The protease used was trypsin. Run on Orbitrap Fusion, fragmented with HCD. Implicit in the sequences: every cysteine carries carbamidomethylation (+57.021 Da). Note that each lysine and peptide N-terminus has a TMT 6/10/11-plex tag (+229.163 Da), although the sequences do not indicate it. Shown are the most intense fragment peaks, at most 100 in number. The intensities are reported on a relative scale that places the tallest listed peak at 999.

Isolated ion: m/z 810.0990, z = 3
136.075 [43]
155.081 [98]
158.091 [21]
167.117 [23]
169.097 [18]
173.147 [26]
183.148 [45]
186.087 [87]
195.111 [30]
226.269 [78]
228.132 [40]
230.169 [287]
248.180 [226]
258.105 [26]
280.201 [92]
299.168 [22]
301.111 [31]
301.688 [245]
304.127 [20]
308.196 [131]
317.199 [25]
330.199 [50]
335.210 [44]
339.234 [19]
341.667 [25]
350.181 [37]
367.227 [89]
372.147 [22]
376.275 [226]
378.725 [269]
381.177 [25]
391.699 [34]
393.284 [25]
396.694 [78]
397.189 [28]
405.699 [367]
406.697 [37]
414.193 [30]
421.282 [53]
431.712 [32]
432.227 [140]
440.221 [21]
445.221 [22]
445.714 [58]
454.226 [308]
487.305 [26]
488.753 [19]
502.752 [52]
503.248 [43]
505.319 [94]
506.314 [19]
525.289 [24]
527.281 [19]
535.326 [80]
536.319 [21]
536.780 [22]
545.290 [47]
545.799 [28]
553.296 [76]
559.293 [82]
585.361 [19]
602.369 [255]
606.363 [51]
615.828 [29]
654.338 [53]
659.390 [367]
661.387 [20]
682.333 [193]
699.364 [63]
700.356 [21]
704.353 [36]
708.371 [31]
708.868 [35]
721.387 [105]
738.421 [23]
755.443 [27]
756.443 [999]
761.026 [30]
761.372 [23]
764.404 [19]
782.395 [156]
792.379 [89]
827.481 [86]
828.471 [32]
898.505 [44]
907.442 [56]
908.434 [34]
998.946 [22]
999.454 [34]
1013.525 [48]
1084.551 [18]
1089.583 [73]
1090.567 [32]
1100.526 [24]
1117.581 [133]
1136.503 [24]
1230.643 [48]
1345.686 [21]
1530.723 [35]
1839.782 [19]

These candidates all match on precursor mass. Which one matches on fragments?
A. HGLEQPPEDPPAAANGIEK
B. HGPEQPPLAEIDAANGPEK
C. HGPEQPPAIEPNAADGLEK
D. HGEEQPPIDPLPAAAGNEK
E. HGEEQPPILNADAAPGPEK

E
The matched b and y ions number 5 for A, 7 for B, 3 for C, 12 for D and 20 for E.

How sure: 99%
Ions assigned: {"y1": 376.28, "y2": 505.32, "y3": 602.37, "y3^2": 301.69, "y4": 659.39, "y4^2": 330.20, "y5": 756.44, "y5^2": 378.73, "y6": 827.48, "b1": 367.23, "b3": 553.30, "b4": 682.33, "b4^2": 341.67, "b5^2": 405.70, "b6": 907.44, "b6^2": 454.23, "b7^2": 502.75, "b8": 1117.58, "b8^2": 559.29, "b11^2": 708.37, "y2-H2O": 487.31, "b5-H2O": 792.38, "b5-H2O^2": 396.69, "b5-NH3^2": 397.19, "b6-H2O^2": 445.22, "b6-NH3^2": 445.71, "b11-H2O^2": 699.36, "a1": 339.23, "a4": 654.34, "a8": 1089.58, "PG internal": 155.08, "NA-CO internal": 158.09, "PP-CO internal": 167.12, "AP internal": 169.10, "NA internal": 186.09, "PP internal": 195.11, "LN internal": 228.13, "EQ internal": 258.11, "LNA internal": 299.17, "NAD internal": 301.11, "PPI internal": 308.20, "PGPE internal": 381.18, "PPIL internal": 421.28, "PPILN internal": 535.33, "PPILNA internal": 606.36, "intact tag": 230.17, "b11^2 13C": 708.87}